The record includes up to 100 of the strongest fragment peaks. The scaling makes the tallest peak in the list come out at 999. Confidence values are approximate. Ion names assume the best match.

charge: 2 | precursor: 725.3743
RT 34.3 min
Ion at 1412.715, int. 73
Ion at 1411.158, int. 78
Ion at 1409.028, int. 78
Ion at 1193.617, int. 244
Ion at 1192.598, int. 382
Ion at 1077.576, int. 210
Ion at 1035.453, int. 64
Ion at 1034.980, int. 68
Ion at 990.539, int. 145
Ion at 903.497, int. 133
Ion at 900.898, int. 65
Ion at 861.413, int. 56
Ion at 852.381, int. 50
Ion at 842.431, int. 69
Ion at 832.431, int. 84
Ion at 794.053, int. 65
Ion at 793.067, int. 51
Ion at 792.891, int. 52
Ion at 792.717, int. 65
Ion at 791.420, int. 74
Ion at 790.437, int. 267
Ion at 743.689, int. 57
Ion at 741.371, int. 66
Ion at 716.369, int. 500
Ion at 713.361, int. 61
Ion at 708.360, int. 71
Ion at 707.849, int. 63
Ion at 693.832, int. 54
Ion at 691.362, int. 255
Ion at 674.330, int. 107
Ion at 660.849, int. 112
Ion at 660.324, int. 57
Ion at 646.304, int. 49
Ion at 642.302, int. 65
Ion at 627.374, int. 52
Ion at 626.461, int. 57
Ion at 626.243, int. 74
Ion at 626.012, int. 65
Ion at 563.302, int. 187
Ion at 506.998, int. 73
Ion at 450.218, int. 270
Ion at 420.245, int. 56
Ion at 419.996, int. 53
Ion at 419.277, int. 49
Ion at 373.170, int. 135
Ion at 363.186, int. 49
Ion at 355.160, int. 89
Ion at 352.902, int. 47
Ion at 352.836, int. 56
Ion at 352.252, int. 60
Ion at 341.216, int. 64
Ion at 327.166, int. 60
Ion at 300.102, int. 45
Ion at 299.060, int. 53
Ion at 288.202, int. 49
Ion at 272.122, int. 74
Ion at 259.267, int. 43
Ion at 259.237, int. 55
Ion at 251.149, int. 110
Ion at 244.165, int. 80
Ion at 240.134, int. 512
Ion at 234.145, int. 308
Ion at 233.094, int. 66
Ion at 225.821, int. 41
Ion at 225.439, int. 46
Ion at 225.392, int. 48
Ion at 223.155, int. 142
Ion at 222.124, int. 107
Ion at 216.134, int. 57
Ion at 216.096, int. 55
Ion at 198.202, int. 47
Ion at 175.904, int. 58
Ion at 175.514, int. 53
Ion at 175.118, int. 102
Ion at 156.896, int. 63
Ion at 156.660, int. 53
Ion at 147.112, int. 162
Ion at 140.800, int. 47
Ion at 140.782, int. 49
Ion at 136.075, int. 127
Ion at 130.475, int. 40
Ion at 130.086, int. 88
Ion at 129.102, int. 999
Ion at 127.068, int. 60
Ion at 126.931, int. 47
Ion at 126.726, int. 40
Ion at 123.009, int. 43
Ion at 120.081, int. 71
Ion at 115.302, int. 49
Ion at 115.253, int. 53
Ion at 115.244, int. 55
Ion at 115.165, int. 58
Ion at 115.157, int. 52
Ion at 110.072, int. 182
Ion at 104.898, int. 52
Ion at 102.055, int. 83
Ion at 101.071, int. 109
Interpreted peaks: 101.071: Q immonium, 102.055: a1, 129.102: y1-H2O, 130.086: y1-NH3, 147.112: y1, 216.134: y2-H2O, 234.145: y2, 240.134: b2-H2O, 341.216: internal LVQ, 355.160: b3-H2O, 363.186: y3, 373.170: b3, 450.218: y4, 563.302: y5, 642.302: b6-H2O, 660.324: b6, 660.849: y12 2+, 674.330: y6-NH3, 691.362: y6, 716.369: prec-H2O 2+, 741.371: b7-H2O, 790.437: y7, 903.497: y8, 990.539: y9, 1077.576: y10, 1192.598: y11
Best hit: EKDSSLVQLSESK [confident, 99%]
PTMs: none
Elemental formula: C60H104N16O25
Intensity explained: 53%
Source protein: Calcium-binding and coiled-coil domain-containing protein 1 (CALCOCO1, Q9P1Z2)
Organism: Homo sapiens
Order taken from the database: none

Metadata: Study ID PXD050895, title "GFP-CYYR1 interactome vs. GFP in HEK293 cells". The sample material stems from Homo sapiens. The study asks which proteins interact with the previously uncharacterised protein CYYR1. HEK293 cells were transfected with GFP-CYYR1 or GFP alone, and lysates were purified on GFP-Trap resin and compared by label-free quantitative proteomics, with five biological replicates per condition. Sample conditions: strain: HEK293; material: cell lysate; extract: GFP-Trap affinity pull-down. Cleaved with trypsin. The fragmentation method was HCD, and the measurements were made on Q Exactive HF-X.